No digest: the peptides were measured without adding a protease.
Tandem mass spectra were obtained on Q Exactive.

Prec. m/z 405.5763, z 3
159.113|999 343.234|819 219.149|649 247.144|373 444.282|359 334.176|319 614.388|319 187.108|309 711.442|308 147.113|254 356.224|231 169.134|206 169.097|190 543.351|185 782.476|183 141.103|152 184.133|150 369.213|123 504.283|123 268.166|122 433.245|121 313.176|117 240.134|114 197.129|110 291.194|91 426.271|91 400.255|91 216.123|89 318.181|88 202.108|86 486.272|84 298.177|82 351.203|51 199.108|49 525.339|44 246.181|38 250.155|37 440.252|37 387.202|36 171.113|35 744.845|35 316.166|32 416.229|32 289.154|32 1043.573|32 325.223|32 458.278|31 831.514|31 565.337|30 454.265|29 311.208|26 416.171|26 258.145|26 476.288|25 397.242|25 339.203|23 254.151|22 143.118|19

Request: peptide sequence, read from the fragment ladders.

The 3+ precursor ion, m/z 405.5763, has neutral mass 1213.707 Da.

y series, reading in from the C-terminus, initial value water plus a proton (19.018):
y1 147.113: +128.095 = K
y2 246.181: +99.068 = V
y3 343.234: +97.053 = P
y4 444.282: +101.048 = T
y5 543.351: +99.069 = V
y6 614.388: +71.037 = A
y7 711.442: +97.054 = P
y8 782.476: +71.034 = A
MH+ - last y ion: 432.24 = a gap, not read here

From the N-terminus, the b series, with one proton (1.007) as its origin:
b2 187.108: +186.101 = a gap that may be S + V (this step gives no order)
b3 334.176: +147.068 = F
b4 433.245: +99.069 = V
b5 504.283: +71.038 = A

These singly charged ions give only part of the sequence: <186.101>FVAPAVTPVK.

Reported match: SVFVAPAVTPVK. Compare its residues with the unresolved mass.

186.101 Da is SV, whose residues add up to 186.100.
Its calculated mass is 1213.707 Da, and the precursor gives 1213.707.

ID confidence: 0.99
Marked peaks:
143.118: internal VA-CO
147.113: y_1
159.113: a_2
169.097: b_2-H2O
169.134: internal PV-CO
171.113: internal VA
187.108: b_2
197.129: internal PV
199.108: internal TP
219.149: internal VF-CO
240.134: internal APA
246.181: y_2
247.144: internal VF
268.166: internal VAP
298.177: internal VTP
316.166: b_3-H2O
318.181: internal FVA
325.223: y_3-H2O
334.176: b_3
339.203: internal VAPA
343.234: y_3
356.224: y_7²⁺
369.213: internal PAVT
397.242: internal VTPV
426.271: y_4-H2O
433.245: b_4
444.282: y_4
476.288: a_5
486.272: b_5-H2O
504.283: b_5
525.339: y_5-H2O
543.351: y_5
565.337: internal PAVTPV
614.388: y_6
711.442: y_7
782.476: y_8